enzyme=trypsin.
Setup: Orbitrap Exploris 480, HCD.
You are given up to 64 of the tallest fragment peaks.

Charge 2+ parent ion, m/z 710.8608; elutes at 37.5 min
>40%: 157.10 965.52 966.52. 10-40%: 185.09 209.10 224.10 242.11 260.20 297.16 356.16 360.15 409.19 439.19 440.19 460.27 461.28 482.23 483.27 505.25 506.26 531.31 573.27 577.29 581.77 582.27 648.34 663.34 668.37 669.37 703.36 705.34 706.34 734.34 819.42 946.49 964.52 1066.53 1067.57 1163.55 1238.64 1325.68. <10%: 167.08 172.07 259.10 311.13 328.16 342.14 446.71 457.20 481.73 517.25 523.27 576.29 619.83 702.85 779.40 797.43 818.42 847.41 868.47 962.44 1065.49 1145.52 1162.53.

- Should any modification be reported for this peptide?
  No reportable modification.

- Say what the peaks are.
  a2 (157.10); y2 (260.20); b2 (185.09); b4 (356.16); y9 (964.52); b5-H2O (439.19); b3-H2O (224.10); y6 (668.37); PAQ internal (297.16); y5 (531.31); PAQHA internal (505.25); b3 (242.11); HAAE internal (409.19); y4 (460.27); SGNT internal (360.15); b5 (457.20); b2-H2O (167.08); y7-NH3 (779.40); PAQHAA internal (576.29); SGN internal (259.10); a4 (328.16)

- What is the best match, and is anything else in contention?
  - PSGNTPAQHAAEIK | 99%

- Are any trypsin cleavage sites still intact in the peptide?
  The peptide contains none.

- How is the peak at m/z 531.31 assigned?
  m/z 531.31 = y5; the last 5 residues (AAEIK), charge 1+.

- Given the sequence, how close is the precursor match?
  -2.5 ppm, based on a calculated m/z of 710.8626.

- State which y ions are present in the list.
  y2, y4, y5, y6 and y9.